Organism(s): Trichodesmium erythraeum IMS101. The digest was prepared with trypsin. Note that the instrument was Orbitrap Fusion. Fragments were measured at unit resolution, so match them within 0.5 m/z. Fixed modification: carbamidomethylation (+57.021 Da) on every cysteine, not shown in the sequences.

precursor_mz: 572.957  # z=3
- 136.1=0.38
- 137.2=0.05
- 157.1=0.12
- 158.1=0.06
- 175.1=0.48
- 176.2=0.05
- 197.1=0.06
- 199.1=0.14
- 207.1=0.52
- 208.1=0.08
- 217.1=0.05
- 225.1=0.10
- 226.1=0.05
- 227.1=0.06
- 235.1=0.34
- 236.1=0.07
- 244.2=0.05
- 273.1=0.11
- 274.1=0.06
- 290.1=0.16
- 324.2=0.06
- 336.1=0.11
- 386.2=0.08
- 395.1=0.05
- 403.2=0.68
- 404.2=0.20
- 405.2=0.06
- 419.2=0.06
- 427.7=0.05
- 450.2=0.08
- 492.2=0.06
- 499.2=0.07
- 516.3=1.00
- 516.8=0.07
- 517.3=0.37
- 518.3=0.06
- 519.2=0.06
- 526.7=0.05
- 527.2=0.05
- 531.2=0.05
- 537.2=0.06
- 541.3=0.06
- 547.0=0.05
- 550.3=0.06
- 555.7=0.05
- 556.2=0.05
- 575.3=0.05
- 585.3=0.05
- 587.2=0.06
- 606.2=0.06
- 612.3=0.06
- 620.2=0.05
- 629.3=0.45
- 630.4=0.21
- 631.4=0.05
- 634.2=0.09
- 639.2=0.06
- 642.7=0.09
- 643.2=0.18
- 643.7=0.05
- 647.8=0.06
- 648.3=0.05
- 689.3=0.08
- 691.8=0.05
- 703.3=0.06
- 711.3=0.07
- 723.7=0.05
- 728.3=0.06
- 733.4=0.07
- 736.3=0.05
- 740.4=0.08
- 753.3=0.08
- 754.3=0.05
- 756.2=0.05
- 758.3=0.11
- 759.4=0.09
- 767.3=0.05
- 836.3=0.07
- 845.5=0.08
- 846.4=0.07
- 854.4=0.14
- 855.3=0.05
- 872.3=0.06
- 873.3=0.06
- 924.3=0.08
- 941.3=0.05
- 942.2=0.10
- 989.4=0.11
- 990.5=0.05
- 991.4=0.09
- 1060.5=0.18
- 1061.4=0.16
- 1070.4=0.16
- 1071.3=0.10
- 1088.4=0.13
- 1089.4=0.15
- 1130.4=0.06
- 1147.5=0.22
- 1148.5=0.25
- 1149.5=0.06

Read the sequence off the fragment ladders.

Precursor m/z 572.957, charge 3+, neutral mass 1715.849 Da.

y series, read from the C-terminus, beginning at water plus a proton (19.018):
y1 175.1: +156.1 = R
y2 290.1: +115.0 = D
y3 403.2: +113.1 = L/I
y4 516.3: +113.1 = L/I
y5 629.3: +113.0 = L/I
y6 758.3: +129.0 = E
y7 845.5: +87.2 = S
y9 989.4: +143.9 = a gap that fits G + S (order open)
y10 1060.5: +71.1 = A
y11 1147.5: +87.0 = S
Gap between the last y ion and the whole peptide (MH+): 569.4 = an unassigned stretch

The b-ion series, read from the N-terminus, with a start of 1.007 (one proton):
b2 235.1: +234.1 = a gap that fits A + Y, or F + S, or H + P, or M(+15.99) + S (order open)
b3 336.1: +101.0 = T
b? 728.3: +392.2 = an unassigned stretch
b? 872.3: +144.0 = a gap that fits G + S (order open)
b? 1088.4: +216.1 = a gap that fits D + T, or E + S (order open)

The complement of y 1147.5 lies 234.3 from b 336.1: a gap that fits A + Y, or F + S, or H + P, or M(+15.99) + S (order open)

Result: [gap 234.1]T[gap 234.3]SA[gap 144.0]SELLLDR, incomplete where a mass is shown. I and L are not distinguished.

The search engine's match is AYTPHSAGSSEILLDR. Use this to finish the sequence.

AY weighs 234.100, for the gap of 234.1.
PH weighs 234.112, for the gap of 234.3.
GS weighs 144.053, for the gap of 144.0.
Peptide mass: 1715.848 Da (calculated).

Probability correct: 0.99
Explained peaks:
  175.1 y1
  290.1 y2
  403.2 y3
  516.3 y4
  629.3 y5
  758.3 y6
  845.5 y7
  989.4 y9
  1060.5 y10
  1147.5 y11
  643.2 y12 2+
  235.1 b2
  336.1 b3
  728.3 b7
  872.3 b9
  1088.4 b11
  157.1 y1-H2O
  273.1 y2-NH3
  386.2 y3-NH3
  612.3 y5-NH3
  740.4 y6-H2O
  639.2 b6-H2O
  767.3 b8-H2O
  854.4 b9-H2O
  941.3 b10-H2O
  207.1 a2
  634.2 y12-NH3 2+ or y12-H2O 2+
  136.1 imm Y
  404.2 y3 iso1
  630.4 y5 iso1
  855.3 b9-H2O iso1
  990.5 y9 iso1